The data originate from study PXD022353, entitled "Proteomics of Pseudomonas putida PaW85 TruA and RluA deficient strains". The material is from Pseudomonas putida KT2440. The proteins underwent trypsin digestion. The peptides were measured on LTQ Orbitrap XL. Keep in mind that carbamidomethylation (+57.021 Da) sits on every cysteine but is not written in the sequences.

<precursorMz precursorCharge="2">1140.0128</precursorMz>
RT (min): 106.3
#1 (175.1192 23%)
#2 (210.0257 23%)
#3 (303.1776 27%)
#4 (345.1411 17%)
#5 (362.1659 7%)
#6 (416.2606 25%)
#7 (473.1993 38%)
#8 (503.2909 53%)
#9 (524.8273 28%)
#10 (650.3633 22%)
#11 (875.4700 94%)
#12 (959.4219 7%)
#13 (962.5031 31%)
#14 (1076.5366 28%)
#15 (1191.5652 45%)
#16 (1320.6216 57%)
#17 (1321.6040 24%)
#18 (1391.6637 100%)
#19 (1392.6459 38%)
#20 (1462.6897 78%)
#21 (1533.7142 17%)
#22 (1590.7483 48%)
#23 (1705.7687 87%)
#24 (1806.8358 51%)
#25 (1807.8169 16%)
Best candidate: TDQQTN[Deamidated]GAAAEDNSPQFSLQR
Certainty: 99%
Alternatives: none
Modified residues: deamidation on N6
Molecular formula: C92H143N29O39
Cleavages seen: 17 of 20
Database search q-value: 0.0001
Protein: Protein-export protein SecB (secB, Q88CX7)
Location: 2-22
Organism: Pseudomonas putida
Order not shown by the fragments: T1-Q3, P15-Q16
Ion assignments: 175.1192 = y1 | 303.1776 = y2 | 345.1411 = b3 | 416.2606 = y3 | 473.1993 = b4 | 503.2909 = y4 | 650.3633 = y5 | 875.4700 = y7 | 959.4219 = b10 | 962.5031 = y8 | 1076.5366 = y9 | 1191.5652 = y10 | 1320.6216 = y11 | 1391.6637 = y12 | 1462.6897 = y13 | 1533.7142 = y14 | 1590.7483 = y15 | 1705.7687 = y16 | 1806.8358 = y17